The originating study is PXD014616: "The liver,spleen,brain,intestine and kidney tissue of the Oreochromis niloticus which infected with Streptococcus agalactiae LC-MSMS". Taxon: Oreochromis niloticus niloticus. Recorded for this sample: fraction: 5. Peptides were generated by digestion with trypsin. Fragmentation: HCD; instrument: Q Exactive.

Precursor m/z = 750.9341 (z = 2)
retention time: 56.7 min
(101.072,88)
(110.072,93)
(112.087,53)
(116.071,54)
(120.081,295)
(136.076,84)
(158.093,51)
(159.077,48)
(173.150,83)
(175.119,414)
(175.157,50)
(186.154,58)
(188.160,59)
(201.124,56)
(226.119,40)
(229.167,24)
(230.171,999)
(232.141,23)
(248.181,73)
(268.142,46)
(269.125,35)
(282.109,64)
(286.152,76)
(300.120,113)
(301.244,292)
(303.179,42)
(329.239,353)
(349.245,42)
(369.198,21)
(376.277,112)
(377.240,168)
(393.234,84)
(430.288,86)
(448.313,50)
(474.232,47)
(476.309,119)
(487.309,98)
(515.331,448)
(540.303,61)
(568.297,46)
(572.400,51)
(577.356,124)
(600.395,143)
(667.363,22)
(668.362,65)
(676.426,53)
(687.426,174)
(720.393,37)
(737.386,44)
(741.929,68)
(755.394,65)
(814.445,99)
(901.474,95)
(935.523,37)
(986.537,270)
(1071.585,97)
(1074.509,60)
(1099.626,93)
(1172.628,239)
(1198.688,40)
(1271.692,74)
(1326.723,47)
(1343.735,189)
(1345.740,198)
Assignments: {"175.119": "y1+ +R", "303.179": "y2+ +Q", "515.331": "y4+ +LV", "814.445": "y7+ +PSD", "901.474": "y8+ +S", "1071.585": "y10+ +GL", "1172.628": "y11+ +T", "329.239": "b1+ +[TMT6plex]-V", "430.288": "b2+ +T", "487.309": "b3+ +G", "600.395": "b4+ +L", "687.426": "b5+ +S", "986.537": "b8+ +PSD", "1099.626": "b9+ +L", "1198.688": "b10+ +V", "158.093": "y1-NH3+", "286.152": "y2-NH3+", "301.244": "a1+", "572.400": "a4+", "741.929": "parent-H2O++", "159.077": "internal TG", "201.124": "internal LS", "282.109": "internal PSD-H2O", "300.120": "internal PSD", "101.072": "imm Q", "112.087": "imm R-NH3", "230.171": "tag ion"}
Assignment: [TMT6plex]-VTGLSPSDLVQR - 0.99
Modified residues: a TMT 6/10/11-plex tag on the N-terminus
Chemical formula: C62[13C]4H114N17[15N]O21
Precursor mass error: +1.7 ppm
Intensity explained: 63%
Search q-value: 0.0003
Measured neutral mass: 1499.854 Da